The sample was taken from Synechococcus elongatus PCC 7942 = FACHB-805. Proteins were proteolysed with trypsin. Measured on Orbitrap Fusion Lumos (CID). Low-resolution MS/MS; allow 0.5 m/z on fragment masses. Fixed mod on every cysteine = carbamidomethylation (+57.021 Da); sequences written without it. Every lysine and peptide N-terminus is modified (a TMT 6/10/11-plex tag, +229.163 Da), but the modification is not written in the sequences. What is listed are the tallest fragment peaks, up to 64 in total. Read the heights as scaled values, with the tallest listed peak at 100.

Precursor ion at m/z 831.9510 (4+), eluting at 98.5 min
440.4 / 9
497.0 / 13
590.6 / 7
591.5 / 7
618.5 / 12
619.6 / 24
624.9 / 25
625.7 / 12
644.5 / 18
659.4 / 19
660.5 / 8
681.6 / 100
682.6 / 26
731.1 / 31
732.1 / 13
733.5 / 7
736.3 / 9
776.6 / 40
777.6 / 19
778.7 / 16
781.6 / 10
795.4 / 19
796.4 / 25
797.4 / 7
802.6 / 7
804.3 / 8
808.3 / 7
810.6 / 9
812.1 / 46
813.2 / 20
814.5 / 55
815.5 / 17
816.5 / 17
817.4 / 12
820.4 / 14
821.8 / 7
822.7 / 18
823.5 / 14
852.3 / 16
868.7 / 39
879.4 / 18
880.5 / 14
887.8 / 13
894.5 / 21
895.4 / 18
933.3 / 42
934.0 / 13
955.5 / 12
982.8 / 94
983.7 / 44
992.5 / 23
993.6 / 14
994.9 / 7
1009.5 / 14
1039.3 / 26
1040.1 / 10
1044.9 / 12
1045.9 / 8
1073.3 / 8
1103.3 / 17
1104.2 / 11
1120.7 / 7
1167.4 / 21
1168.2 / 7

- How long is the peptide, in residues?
  29 amino acid residues.

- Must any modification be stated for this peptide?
  No modification to report.

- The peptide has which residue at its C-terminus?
  Arginine [R].

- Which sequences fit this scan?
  {"TSLQYGIQQLVEIANEAGGHDNITVVAVR": 0.99}

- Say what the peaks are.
  619.6 y12^2 | 644.5 y6 | 659.4 b4 | 660.5 b4 isotope | 681.6 b10^2 | 731.1 b11^2 | 776.6 y15^2 | 812.1 y16^2 | 868.7 y17^2 | 879.4 b6 | 887.8 b14^2 | 933.3 y18^2 | 982.8 y19^2 | 992.5 b7 | 993.6 b7 isotope | 1009.5 b16^2 | 1039.3 y20^2 | 1044.9 b17^2 | 1073.3 b18^2 | 1103.3 y21^2 | 1120.7 b8 | 1167.4 y22^2

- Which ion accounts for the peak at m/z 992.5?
  The signal at m/z 992.5 is annotated b7: the first 7 residues (TSLQYGI), charge 1+.